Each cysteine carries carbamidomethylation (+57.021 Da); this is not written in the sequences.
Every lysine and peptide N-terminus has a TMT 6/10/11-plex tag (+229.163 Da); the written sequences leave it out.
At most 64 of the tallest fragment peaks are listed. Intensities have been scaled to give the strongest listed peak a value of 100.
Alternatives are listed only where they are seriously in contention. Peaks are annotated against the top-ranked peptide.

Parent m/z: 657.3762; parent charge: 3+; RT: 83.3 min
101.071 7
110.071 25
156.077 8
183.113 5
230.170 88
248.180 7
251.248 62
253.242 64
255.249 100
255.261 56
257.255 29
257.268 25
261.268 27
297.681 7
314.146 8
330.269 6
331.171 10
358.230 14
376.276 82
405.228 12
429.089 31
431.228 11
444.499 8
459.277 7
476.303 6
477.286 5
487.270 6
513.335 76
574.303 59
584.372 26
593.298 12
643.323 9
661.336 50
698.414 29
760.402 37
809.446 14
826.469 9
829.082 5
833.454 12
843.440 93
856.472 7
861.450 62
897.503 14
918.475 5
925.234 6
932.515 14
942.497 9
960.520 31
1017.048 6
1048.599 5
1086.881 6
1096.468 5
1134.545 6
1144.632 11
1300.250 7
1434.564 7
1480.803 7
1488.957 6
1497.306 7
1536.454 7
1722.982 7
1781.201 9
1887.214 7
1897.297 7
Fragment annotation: {"101.071": "imm Q", "110.071": "imm H", "230.170": "whole tag", "314.146": "int AQN", "358.230": "b1", "376.276": "y1", "405.228": "y5-NH3^2", "459.277": "b2", "513.335": "y2", "574.303": "b3", "584.372": "y3", "643.323": "b4-H2O", "661.336": "b4", "698.414": "y4", "760.402": "b5", "809.446": "y5-NH3", "826.469": "y5", "833.454": "a6", "843.440": "b6-H2O", "861.450": "b6", "897.503": "y6", "960.520": "b7", "1144.632": "b9"}
Proposed peptide: QTN[Deamidated]SVTVLAQNAHK (confident)
Modified residues: deamidation on N3 | Formula: C79[13C]8H146N22[15N]2O27 | Calculated monoisotopic mass: 1969.0998 Da | Mass error: +3.5 ppm | Share of listed intensity explained: 55% | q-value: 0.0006 | Protein's organism: Cyprinodon variegatus | Neutral mass: 1969.107 Da | Stretches of unproven order: none

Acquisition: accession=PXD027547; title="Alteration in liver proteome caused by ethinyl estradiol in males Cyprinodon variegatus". The sample was taken from Cyprinodon variegatus. Sample conditions: run type: fraction series; material: liver; sex: male; TMT mix: 5 ethinyl estradiol 100 ng/L pools and 5 solvent control (DMSO) pools; time: 7 days exposure. The sample was digested using trypsin. The instrument used was LTQ Orbitrap Elite.